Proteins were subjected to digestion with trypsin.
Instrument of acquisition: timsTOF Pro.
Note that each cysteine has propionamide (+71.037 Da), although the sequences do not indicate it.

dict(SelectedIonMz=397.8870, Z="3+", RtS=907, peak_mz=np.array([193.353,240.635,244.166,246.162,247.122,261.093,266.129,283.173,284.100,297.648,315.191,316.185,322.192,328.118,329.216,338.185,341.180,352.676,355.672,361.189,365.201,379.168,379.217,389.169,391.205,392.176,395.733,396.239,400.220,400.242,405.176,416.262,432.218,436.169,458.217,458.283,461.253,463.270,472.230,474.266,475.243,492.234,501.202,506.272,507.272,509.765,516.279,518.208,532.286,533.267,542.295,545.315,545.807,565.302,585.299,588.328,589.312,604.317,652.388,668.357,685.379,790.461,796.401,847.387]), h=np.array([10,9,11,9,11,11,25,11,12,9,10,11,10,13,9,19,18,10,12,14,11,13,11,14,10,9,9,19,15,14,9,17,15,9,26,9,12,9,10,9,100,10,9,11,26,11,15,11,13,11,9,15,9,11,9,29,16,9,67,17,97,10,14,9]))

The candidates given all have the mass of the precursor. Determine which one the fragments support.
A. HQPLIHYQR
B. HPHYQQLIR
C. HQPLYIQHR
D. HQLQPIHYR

Which one? D, HQLQPIHYR. b and y ions matched in the spectrum: 1 for A, 0 for B, 1 for C and 7 for D.

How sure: very high, 98%
Matched peaks:
y3	475.243
y5	685.379
y4	588.328
b4	507.272
y3-NH3	458.217
b2	266.129
y2	338.185
y5-NH3	668.357
y6-NH3	796.401
b5	604.317